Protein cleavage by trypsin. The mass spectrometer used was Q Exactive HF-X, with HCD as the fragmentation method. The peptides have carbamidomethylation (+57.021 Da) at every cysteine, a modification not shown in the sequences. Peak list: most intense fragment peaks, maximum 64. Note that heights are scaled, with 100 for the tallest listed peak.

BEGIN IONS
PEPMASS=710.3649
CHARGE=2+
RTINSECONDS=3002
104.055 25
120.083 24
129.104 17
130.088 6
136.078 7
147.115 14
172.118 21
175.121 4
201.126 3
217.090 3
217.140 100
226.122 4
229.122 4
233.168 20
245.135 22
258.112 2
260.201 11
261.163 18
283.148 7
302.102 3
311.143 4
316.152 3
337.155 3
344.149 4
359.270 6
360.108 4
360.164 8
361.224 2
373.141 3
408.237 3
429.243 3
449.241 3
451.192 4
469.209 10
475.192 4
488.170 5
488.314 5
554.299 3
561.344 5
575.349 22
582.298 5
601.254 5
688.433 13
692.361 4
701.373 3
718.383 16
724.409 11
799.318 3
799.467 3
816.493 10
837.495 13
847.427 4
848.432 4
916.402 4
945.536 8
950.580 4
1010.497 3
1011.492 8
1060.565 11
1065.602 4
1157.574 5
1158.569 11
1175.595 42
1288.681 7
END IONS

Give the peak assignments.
{"y1 +K": 147.12, "y2 +I": 260.20, "y3 +V": 359.27, "y4 +E": 488.31, "y5 +S": 575.35, "y6 +I": 688.43, "y7 +Q": 816.49, "y8 +E": 945.54, "y9 +D": 1060.57, "y10 +D": 1175.60, "y11 +L": 1288.68, "b2 +ML": 245.14, "b3 +D": 360.16, "b4 +D": 475.19, "y1-H2O": 129.10, "y1-NH3": 130.09, "y7-NH3": 799.47, "y10-H2O": 1157.57, "y10-NH3": 1158.57, "a2": 217.14, "int IS": 201.13, "int LD": 229.12, "int EQ": 258.11, "int SEV": 316.15, "int LDD": 344.15, "int DDE": 360.11, "int DEQ": 373.14, "int ISEV": 429.24, "int DDEQ": 488.17, "imm(M)": 104.06}

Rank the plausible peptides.
#1 MLDDEQISEVIK (confident, 99%)
Apparently also in the isolation window: LFFYEPATSTNK [z=2] - b2 261.16, b3 408.24, y4 449.24, y7 718.38, y8 847.43, y9 1010.50